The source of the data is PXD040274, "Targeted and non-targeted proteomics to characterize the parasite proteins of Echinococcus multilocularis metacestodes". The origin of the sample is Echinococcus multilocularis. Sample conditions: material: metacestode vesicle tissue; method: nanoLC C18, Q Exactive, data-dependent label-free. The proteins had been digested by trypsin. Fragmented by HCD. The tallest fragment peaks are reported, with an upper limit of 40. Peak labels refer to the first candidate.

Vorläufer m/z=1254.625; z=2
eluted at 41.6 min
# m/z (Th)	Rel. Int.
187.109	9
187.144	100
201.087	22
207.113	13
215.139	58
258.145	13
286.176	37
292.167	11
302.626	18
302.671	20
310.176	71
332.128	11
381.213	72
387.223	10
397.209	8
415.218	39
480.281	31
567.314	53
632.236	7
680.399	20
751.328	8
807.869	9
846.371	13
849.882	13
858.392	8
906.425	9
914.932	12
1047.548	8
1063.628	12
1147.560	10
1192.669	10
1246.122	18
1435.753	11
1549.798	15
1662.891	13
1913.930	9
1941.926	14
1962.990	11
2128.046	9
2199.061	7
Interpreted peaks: {"187.109": "int. SV", "187.144": "a2+", "201.087": "int. AE", "215.139": "b2+", "258.145": "int. SVA", "286.176": "b3+", "292.167": "y2-H2O+", "310.176": "y2+", "332.128": "int. AEM", "381.213": "y3+", "387.223": "a4+", "397.209": "b4-H2O+", "415.218": "b4+", "480.281": "y4+", "567.314": "y5+", "680.399": "y6+", "846.371": "b8+", "858.392": "b15++", "906.425": "b16-NH3++", "914.932": "b16++", "1063.628": "y9+", "1147.560": "y20++", "1192.669": "y10+", "1246.122": "p-NH3++", "1435.753": "y12+", "1549.798": "y13+", "1662.891": "y14+", "1913.930": "a17+", "1941.926": "b17+", "1962.990": "y17+", "2128.046": "b19+", "2199.061": "b20+"}
Assignment: TIAEMGNELNNEERNLLSVAYK [99%]
Modified residues: none
Elemental formula: C106H174N30O38S
Theoretical neutral mass: 2507.2326 Da
Share of listed intensity explained: 89%
Bond coverage: 15 of 21
Stretches of unproven order: T1-I2, G6-E8, N11-E12, R14-N15, Y21-K22